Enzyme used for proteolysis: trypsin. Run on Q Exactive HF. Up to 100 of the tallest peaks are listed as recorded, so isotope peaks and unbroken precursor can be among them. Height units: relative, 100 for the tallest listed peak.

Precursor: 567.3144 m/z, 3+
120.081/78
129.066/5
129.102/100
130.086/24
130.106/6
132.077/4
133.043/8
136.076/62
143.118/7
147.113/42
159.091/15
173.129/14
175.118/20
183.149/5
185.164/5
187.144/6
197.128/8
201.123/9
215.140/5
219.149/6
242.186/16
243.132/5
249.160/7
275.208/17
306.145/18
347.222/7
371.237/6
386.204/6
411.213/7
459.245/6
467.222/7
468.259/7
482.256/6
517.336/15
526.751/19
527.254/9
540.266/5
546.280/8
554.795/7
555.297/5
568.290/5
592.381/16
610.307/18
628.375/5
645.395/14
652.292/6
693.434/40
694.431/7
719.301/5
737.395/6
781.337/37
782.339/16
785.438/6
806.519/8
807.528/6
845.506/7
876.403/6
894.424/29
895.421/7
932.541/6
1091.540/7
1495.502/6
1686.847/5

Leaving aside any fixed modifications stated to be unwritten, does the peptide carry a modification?
No, none to report.

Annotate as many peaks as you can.
147.113,y1
275.208,y2
592.381,y5
693.434,y6
347.222,y6^2
806.519,y7
652.292,b6
781.337,b7
894.424,b8
129.102,y1-H2O
130.086,y1-NH3
876.403,b8-H2O
1091.540,b10-NH3
187.144,int. LT-CO
197.128,int. LT-H2O
215.140,int. LT
242.186,int. LK
243.132,int. EL
306.145,int. TGF
120.081,imm(F)
136.076,imm(Y)
130.106,y1-H2O+i
782.339,b7+i
807.528,y7+i
895.421,b8+i

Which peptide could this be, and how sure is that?
KDYTSGELLTGFLKK
How sure: 99%
Could also be: nothing close

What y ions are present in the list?
y1, y2, y5, y6 and y7.

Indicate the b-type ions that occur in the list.
b6, b7 and b8.

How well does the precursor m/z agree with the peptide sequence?
The calculated m/z comes out at 567.3137, for an error of +1.3 ppm.

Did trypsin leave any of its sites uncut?
2 missed: after K1 and K14.